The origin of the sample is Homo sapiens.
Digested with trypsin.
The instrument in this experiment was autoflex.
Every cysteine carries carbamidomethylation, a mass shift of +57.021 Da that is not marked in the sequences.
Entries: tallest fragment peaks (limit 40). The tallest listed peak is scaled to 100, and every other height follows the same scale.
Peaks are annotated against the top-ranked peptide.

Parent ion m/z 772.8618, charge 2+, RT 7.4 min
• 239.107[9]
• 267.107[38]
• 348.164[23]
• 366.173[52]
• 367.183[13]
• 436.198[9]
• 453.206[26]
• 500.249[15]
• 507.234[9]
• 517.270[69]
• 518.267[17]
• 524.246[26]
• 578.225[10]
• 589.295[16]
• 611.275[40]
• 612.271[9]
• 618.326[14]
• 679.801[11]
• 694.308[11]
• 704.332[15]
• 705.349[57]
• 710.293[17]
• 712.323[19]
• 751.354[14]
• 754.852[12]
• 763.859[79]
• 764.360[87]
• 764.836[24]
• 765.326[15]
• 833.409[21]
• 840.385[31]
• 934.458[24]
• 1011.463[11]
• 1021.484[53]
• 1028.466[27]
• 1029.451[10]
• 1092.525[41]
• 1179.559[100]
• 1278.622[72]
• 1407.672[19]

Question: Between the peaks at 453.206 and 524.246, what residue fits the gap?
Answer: Peak-to-peak difference 71.040; matches alanine (A), residue mass 71.037.

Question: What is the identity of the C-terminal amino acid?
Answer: Arginine, i.e. R.

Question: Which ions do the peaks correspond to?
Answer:
  517.270 y5
  618.326 y6
  705.349 y7
  833.409 y8
  934.458 y9
  1021.484 y10
  1092.525 y11
  1179.559 y12
  1278.622 y13
  1407.672 y14
  704.332 y14++
  267.107 b2
  366.173 b3
  453.206 b4
  524.246 b5
  611.275 b6
  712.323 b7
  840.385 b8
  1028.466 b10
  500.249 y5-NH3
  348.164 b3-H2O
  694.308 b7-H2O
  763.859 p-H2O++
  764.360 p-NH3++

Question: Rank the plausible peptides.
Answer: HEVSASTQSTPASSR (99%)